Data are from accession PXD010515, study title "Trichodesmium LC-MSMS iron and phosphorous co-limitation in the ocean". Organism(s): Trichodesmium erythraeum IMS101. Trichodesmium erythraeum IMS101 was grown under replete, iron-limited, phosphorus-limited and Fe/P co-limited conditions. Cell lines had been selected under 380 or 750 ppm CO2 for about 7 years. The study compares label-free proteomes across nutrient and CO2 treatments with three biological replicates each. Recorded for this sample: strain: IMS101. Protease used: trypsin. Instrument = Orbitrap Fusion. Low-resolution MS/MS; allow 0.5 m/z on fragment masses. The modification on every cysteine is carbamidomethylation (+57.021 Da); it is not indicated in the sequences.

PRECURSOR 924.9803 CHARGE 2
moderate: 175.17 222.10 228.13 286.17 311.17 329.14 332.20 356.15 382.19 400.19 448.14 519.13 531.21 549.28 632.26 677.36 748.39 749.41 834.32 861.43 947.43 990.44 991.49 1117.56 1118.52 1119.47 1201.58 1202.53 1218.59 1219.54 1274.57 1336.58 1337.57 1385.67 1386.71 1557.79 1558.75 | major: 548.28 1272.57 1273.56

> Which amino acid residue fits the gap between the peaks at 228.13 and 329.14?
The peaks are 101.01 apart, matching threonine (T) with residue mass 101.05.

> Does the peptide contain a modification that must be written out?
Yes, the peptide is modified: oxidation on M7.

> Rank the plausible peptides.
1) VQTAIAM(+15.99)QELAEPYIR [near certain]

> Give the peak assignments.
175.17	y1
228.13	b2
311.17	b3-H2O
329.14	b3
382.19	b4-H2O
400.19	b4
531.21	y4-NH3
548.28	y4
549.28	y4 M+1
677.36	y5
748.39	y6
861.43	y7
990.44	y8
1118.52	y9
1119.47	y9 M+1
1336.58	y11

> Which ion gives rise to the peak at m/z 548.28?
The ion y4 gives the peak at m/z 548.28; it corresponds to the last 4 residues (PYIR), charge 1+.